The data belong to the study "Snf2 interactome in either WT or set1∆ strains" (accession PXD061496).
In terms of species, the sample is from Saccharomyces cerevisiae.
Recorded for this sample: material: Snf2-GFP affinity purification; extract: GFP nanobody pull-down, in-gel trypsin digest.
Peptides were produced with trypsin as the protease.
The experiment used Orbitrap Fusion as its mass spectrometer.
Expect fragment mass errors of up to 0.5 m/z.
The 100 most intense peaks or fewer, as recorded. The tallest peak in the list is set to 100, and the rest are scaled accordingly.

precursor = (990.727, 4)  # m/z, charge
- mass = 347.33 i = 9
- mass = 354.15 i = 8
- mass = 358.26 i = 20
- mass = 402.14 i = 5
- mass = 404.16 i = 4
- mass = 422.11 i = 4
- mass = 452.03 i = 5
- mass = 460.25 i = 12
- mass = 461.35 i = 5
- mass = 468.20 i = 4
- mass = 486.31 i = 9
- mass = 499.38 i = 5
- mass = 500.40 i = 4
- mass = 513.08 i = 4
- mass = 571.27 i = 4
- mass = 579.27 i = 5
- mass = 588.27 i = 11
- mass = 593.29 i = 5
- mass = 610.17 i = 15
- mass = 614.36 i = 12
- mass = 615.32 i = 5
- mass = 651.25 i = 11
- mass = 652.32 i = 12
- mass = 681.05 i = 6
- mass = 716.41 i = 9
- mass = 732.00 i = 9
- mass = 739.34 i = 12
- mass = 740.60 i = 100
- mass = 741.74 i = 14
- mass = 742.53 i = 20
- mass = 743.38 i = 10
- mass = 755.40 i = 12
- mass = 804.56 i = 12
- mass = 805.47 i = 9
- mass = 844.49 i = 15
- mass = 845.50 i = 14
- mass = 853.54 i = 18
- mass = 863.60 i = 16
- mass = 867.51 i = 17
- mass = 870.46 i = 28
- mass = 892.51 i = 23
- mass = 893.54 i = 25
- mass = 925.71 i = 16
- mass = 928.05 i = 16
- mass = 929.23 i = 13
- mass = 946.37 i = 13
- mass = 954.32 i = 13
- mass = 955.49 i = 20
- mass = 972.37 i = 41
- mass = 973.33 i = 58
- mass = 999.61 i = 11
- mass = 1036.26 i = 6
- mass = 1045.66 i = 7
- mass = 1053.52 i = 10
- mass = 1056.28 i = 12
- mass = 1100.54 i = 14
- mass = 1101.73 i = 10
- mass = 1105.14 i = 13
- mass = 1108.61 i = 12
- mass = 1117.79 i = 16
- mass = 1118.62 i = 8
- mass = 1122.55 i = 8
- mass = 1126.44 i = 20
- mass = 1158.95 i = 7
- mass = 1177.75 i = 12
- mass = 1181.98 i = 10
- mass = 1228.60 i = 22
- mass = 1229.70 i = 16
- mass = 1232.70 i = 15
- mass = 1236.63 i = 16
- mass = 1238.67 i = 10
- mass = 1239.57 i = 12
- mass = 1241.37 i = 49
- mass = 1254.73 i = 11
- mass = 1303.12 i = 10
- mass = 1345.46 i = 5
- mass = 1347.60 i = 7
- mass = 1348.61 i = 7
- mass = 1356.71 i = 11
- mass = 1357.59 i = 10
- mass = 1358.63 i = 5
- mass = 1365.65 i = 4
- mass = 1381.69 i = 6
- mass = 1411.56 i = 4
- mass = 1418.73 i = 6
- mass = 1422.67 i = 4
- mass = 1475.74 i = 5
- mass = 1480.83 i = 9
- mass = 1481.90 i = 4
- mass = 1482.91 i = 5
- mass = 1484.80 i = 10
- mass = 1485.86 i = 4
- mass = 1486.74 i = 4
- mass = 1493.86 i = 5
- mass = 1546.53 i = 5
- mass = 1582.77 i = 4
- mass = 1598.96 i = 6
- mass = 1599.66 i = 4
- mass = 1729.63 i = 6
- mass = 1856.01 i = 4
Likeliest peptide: FQALQQQQQQQQNQQQQNQQPQQQQQQQQNPK
Estimated confidence: firm
PTMs: none | Molecular formula: C161H255N59O59 | Theoretical neutral mass: 3958.8767 Da | Intensity explained: 52% | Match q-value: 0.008 | Source protein: SWI/SNF chromatin-remodeling complex subunit SWI1 (SWI1, P09547) | Location: 344-375 | Protein's organism: Saccharomyces cerevisiae | Precursor neutral mass: 3958.879 Da
Identified fragments:
- 347.33: b3
- 358.26: y3
- 460.25: b4
- 461.35: b4 M+1
- 468.20: y4-H2O
- 486.31: y4
- 571.27: b5-NH3
- 588.27: b5
- 614.36: y5
- 615.32: y5 M+1
- 716.41: b6
- 740.60: y12++
- 742.53: y6
- 743.38: y6 M+1
- 804.56: y13++
- 844.49: b7
- 870.46: y7
- 925.71: y15++
- 955.49: b8-NH3
- 972.37: b8
- 1053.52: y17++
- 1056.28: b17++
- 1100.54: b9
- 1101.73: b9 M+1
- 1108.61: y9-H2O or y18-H2O++
- 1117.79: y18++
- 1126.44: y9
- 1181.98: y19++
- 1228.60: b10
- 1229.70: b10 M+1
- 1236.63: y10-H2O
- 1238.67: y20++
- 1241.37: b20++
- 1254.73: y10
- 1356.71: b11
- 1357.59: b11 M+1
- 1365.65: y11-NH3
- 1484.80: b12
- 1485.86: b12 M+1
- 1598.96: b13